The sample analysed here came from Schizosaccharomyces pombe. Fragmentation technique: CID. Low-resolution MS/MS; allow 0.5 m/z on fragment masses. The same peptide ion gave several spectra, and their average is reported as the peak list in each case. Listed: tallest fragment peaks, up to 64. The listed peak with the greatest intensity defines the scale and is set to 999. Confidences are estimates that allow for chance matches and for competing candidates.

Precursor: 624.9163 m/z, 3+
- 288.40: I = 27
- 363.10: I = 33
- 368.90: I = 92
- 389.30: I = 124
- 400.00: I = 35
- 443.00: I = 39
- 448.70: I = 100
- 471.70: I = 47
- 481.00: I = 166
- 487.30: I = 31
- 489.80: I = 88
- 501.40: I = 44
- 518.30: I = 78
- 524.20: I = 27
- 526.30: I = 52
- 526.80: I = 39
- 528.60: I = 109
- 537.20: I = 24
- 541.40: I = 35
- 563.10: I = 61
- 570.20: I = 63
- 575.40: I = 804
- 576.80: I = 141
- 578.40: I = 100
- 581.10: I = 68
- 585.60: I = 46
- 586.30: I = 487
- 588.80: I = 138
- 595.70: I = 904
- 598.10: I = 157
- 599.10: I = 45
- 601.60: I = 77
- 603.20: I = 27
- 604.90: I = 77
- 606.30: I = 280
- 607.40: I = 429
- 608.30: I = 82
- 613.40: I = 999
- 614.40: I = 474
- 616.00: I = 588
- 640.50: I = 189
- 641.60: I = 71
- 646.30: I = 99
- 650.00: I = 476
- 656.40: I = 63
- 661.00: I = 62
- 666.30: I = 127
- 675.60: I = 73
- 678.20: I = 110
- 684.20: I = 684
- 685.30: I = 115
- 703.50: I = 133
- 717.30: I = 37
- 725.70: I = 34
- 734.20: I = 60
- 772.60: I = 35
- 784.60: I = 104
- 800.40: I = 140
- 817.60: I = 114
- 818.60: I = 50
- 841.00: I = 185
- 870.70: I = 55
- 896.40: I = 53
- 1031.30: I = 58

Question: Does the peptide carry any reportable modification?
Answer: Yes, the peptide is modified: oxidation on M1, oxidation on M3, carbamidomethylation on C5 and carbamidomethylation on C8.

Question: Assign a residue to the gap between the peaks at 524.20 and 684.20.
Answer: Subtraction gives 160.00, which matches the residue mass of cysteine (C) with carbamidomethylation (160.03).

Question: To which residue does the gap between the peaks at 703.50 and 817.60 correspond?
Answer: Delta = 114.10; match: asparagine (N) (residue mass 114.04).

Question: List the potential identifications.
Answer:
1. M[Oxidation]QM[Oxidation]TC[Carbamidomethyl]PDC[Carbamidomethyl]NGAGETIR | 99%

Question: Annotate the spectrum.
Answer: y3 at 389.30 | y4-NH3 at 501.40 | y4 at 518.30 | b4 at 524.20 | b8++ at 528.60 | y5 at 575.40 | b9-H2O++ at 576.80 | y11++ at 595.70 | y6 at 646.30 | b11++ at 650.00 | b5-H2O or y12-H2O++ at 666.30 | y12++ at 675.60 | b12++ at 678.20 | b5 at 684.20 | b5 isotope at 685.30 | y7 at 703.50 | b14-H2O++ at 784.60 | y8 at 817.60 | y8 isotope at 818.60 | b15-H2O++ at 841.00 | b7 at 896.40

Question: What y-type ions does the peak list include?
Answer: y3, y4, y5, y6, y7, y8, y11 and y12.

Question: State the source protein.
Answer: Mitochondrial protein import protein mas5 (mas5, O74752), residues 175 to 190.

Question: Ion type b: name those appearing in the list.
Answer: b4, b5, b7, b8, b11 and b12.